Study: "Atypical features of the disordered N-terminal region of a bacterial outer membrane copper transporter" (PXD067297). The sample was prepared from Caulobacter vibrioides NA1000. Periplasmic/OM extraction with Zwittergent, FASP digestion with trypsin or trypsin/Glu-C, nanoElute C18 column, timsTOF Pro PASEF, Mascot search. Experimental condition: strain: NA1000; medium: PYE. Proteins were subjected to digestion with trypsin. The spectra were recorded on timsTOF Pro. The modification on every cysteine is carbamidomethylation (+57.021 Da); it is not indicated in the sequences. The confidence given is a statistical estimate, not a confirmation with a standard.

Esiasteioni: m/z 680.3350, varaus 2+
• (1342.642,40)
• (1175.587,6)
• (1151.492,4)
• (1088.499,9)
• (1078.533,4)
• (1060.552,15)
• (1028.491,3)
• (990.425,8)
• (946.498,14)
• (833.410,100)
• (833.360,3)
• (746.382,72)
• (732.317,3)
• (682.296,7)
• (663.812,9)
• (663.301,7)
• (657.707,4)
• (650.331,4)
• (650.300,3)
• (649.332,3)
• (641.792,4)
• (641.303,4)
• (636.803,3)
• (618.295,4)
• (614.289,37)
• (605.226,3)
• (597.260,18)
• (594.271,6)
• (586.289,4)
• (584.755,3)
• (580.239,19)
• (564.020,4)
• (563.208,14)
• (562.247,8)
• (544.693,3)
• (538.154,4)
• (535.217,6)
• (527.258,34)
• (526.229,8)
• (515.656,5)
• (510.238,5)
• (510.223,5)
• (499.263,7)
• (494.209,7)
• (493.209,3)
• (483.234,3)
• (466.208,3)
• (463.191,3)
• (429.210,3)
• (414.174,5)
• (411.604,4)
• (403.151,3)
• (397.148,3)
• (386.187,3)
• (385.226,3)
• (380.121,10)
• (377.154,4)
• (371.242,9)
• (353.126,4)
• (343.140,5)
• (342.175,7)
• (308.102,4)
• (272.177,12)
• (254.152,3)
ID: ANNNLSPYDVPR (99%)
PTMs: none
Precursor mass error: -1.8 ppm
Share of listed intensity explained: 56%
Bonds covered: 7 of 11
From protein: TonB-dependent receptor (CCNA_00759, A0A0H3C4J3)
Precursor neutral mass: 1358.655 Da
Order not fixed by the main ion series: A1-N3, Y8-D9, P11-R12
Ion assignments: [(272.177, "y2+"), (342.175, "int(NNL)"), (371.242, "y3+"), (397.148, "b4-NH3+"), (414.174, "b4+"), (429.210, "int(NNLS)"), (499.263, "a5+"), (510.223, "b5-NH3+"), (527.258, "b5+"), (597.260, "b6-NH3+"), (614.289, "b6+"), (649.332, "y5+"), (746.382, "y6+"), (833.410, "y7+"), (946.498, "y8+"), (1060.552, "y9+"), (1088.499, "b10+")]